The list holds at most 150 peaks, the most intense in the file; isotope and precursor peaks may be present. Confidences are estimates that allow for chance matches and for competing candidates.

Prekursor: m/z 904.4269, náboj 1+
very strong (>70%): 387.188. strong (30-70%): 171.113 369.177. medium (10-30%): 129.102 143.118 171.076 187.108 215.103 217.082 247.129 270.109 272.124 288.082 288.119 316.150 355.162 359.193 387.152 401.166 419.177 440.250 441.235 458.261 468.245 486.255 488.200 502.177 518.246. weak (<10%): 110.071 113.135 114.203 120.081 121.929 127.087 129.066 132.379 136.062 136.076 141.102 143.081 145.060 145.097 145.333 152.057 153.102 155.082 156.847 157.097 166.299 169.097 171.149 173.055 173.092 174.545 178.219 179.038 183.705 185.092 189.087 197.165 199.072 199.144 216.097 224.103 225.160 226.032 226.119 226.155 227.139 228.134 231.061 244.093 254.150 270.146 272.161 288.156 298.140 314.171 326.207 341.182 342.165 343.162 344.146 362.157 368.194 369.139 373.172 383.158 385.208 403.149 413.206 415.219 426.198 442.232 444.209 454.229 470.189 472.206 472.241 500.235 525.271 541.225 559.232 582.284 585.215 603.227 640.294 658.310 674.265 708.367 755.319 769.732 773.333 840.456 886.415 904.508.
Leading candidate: VATDVGDDL [99%]
Modified residues: none | Calculated mass: 903.4185 Da | Precursor mass error: +1.2 ppm | Explained intensity: 51% | Source protein: Spermatogenesis-associated protein 2 (SPATA2, Q9UM82) | Location: 279-287 | Protein's organism: Homo sapiens | Neutral mass: 903.420 Da
Interpreted peaks:
b4	387.188
b2	171.113
b4-H2O	369.177
internal DVGD	387.152
internal ATD	288.119
a5	458.261
a4	359.193
internal TDV	316.150
internal DVG	272.124
b5-H2O	468.245
y5	518.246
b5	486.255
y2	247.129
internal GDD	288.082
a2	143.118
internal ATD-H2O	270.109
y4-H2O	401.166
y4	419.177
internal TDVG	373.172
b3	272.161
y3-H2O	344.146
b7-H2O	640.294
precursor-H2O	886.415
internal TDV-H2O	298.140
b8	773.333
b6-H2O	525.271
b7	658.310
y5-H2O	500.235
b8-H2O	755.319
y3	362.157

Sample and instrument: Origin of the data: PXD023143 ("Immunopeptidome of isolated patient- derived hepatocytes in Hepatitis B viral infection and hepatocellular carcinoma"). Species sampled: Homo sapiens. Sample conditions: extract: HLA-I bound peptides (immunoprecipitation). The analysis was done without digesting the sample with a protease. Instrument: Orbitrap Fusion Lumos; fragmentation: HCD.